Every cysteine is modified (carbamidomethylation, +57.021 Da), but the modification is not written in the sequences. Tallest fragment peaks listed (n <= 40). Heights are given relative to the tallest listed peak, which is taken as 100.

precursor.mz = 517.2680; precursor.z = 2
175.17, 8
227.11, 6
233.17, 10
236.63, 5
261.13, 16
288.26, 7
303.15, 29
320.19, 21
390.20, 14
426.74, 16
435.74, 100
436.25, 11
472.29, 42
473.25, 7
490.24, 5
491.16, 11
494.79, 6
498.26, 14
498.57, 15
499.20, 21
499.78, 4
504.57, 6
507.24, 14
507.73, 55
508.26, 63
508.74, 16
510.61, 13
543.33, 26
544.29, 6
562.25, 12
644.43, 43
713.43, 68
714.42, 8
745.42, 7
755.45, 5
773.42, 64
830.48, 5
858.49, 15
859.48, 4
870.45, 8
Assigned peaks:
m/z 175.17: y1
m/z 233.17: a2
m/z 236.63: y4^2
m/z 261.13: b2
m/z 390.20: b3
m/z 426.74: y8-H2O^2
m/z 435.74: y8^2
m/z 472.29: y4
m/z 491.16: b4
m/z 508.26: parent-H2O^2
m/z 543.33: y5
m/z 562.25: b5
m/z 644.43: y6
m/z 755.45: y7-H2O
m/z 773.42: y7
m/z 870.45: y8
Candidates, best first:
1. YPETAPTVR [0.99]
Modifications: none; Molecular formula: C46H72N12O15; Calculated mass: 1032.5240 Da; Error: -2.5 ppm; Bonds covered: 6 of 8; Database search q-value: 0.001; Neutral mass: 1032.521 Da; Residues whose order the peaks leave open: P6-V8

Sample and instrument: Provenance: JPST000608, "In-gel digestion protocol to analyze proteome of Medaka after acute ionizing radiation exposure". Adult wild-type Medaka were either sham-exposed or acutely exposed to 0.5 Gy of caesium-137 gamma radiation, then dissected 24 h later into carcasses, organs and intestines. Tissue proteomes were compared by SDS-PAGE lane fractionation, in-gel tryptic digestion and LC-MS/MS to find radiation-responsive proteins. The proteins were cleaved with trypsin. Fragments were measured at unit resolution, so match them within 0.5 m/z.